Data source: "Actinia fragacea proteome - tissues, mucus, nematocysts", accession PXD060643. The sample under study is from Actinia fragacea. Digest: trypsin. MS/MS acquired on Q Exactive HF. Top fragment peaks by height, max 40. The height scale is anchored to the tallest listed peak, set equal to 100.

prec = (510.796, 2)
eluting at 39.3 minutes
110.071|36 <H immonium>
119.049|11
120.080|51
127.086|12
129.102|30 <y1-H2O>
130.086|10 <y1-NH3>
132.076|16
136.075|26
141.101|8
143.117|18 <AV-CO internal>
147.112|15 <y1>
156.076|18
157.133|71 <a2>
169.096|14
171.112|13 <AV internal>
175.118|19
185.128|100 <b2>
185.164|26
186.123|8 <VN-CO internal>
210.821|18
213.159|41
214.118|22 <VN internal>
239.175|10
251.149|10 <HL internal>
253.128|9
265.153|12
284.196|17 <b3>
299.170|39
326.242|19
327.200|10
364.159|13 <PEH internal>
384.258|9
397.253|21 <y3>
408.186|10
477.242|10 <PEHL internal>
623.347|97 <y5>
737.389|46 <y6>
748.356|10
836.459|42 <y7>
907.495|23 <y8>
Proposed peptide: LAVNPEHLK
Reliability: 0.99
Mods: none; Monoisotopic mass: 1019.5764 Da; Cleavages seen: 6 of 8; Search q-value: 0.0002; From protein: monoamine oxidase (LOC116294613, A0A6P8HP11); Protein positions: 280-288; Termini: one end was not made by the enzyme